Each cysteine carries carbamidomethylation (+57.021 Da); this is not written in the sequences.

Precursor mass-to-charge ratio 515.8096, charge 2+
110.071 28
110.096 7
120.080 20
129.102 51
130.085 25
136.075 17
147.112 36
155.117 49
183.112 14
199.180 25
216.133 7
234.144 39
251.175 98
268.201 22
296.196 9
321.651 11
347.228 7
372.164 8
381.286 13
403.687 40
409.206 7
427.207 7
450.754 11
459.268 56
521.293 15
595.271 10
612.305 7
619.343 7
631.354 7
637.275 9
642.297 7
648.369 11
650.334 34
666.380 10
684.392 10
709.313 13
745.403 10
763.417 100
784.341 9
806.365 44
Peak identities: 129.102 [y_1-H2O], 130.085 [y_1-NH3], 147.112 [y_1], 216.133 [y_2-H2O], 234.144 [y_2], 251.175 [b_2-NH3], 268.201 [b_2], 347.228 [y_3], 381.286 [b_3], 521.293 [y_5], 650.334 [y_6], 666.380 [b_6-H2O], 684.392 [b_6], 745.403 [y_7-H2O], 763.417 [y_7]
Interpretation: [Delta:H(2)C(2)]-LKIESSLSK
P(correct): 85%
Mods: an acetaldehyde adduct on the N-terminus | Mass error: -2.3 ppm | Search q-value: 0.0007 | Residues whose order the peaks leave open: L1-K2

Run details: Sample from Flavobacterium johnsoniae UW101. Experimental condition: strain: UW101; extract: SDS-PAGE gel bands, trypsin digest. Proteins were proteolysed with trypsin. Analysis was carried out on Orbitrap Fusion Lumos.